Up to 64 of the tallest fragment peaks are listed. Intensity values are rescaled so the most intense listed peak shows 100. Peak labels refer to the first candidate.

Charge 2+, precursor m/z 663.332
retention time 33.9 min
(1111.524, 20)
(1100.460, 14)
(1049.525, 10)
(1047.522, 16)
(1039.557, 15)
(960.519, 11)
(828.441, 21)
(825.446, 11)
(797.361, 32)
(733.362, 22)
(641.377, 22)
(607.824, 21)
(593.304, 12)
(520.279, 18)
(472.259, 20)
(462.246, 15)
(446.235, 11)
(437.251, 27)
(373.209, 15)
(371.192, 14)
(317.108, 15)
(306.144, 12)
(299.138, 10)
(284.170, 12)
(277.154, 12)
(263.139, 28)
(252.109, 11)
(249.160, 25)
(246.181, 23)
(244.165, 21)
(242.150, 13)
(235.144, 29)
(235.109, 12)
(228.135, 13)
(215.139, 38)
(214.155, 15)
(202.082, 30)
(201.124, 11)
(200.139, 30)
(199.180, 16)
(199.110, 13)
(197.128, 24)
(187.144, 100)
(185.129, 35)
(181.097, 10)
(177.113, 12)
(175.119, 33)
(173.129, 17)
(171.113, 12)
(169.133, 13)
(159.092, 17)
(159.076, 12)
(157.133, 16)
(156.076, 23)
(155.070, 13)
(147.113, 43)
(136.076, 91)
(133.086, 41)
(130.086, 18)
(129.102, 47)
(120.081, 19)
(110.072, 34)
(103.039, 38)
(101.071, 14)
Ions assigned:
  175.119 y1
  446.235 y4
  593.304 y5
  797.361 y7
  1111.524 y10
  215.139 b2
  733.362 b7
  1047.522 y10-CH4SO
  197.128 b2-H2O
  187.144 a2
  120.081 immonium F
First choice: TLSNLGM[+15.9949]FGVDR (prob. 0.55)
Measured neutral mass: 1324.649 Da

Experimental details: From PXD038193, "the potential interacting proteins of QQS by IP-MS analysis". Organism: Arabidopsis thaliana. Anthers at flower stages 12-15 were collected; proteins were immunoprecipitated via the FLAG or GFP tag and analysed by LC-MS/MS on an LTQ instrument. Experimental condition: material: anthers; time: flower stage 12-15; genotype: wild type; extract: anti-FLAG immunoprecipitation. The proteins underwent trypsin digestion. The mass spectrometer used was LTQ, with HCD as the fragmentation method.